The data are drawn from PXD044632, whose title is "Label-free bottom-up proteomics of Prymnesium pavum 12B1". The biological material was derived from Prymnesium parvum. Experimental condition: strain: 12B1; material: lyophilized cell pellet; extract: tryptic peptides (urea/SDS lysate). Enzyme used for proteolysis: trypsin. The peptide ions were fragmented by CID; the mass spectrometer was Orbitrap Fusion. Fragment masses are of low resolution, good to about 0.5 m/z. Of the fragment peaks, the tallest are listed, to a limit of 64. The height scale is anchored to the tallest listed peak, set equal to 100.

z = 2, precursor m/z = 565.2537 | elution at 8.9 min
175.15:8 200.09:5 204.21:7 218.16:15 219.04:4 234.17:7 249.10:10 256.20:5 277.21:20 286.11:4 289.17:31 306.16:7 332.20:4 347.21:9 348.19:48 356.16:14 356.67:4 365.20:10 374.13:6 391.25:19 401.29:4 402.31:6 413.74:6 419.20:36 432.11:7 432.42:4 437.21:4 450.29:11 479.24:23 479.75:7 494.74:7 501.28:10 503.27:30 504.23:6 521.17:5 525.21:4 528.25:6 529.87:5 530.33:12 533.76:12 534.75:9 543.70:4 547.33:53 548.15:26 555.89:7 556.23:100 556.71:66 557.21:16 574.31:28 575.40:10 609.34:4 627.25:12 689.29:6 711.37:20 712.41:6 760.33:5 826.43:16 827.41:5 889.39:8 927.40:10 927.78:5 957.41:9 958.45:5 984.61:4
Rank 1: ATMDHAAQER
Estimated probability: 0.99
Mods: none
Chemical formula: C44H72N16O17S
Calculated mass: 1128.4982 Da
Mass error: -4.7 ppm
Share of listed intensity explained: 33%
Backbone bonds with an ion: 8 of 9
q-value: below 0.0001
Source protein: Uncharacterized protein (AB1Y20_007492, A0AB34IVK8)
Organism: Prymnesium parvum
Neutral mass: 1128.493 Da
Peaks accounted for: 419.20 [b4], 503.27 [y4], 574.31 [y5], 479.24 [y8 2+], 711.37 [y6], 391.25 [a4], 826.43 [y7], 356.16 [y6 2+], 627.25 [b6], 575.40 [y5 M+1], 927.40 [a9], 347.21 [y6-H2O 2+], 957.41 [y8], 175.15 [y1], 432.11 [y3], 712.41 [y6 M+1], 528.25 [a5], 504.23 [y4 M+1], 827.41 [y7 M+1], 529.87 [y9 2+], 958.45 [y8 M+1], 609.34 [b6-H2O], 401.29 [b4-H2O]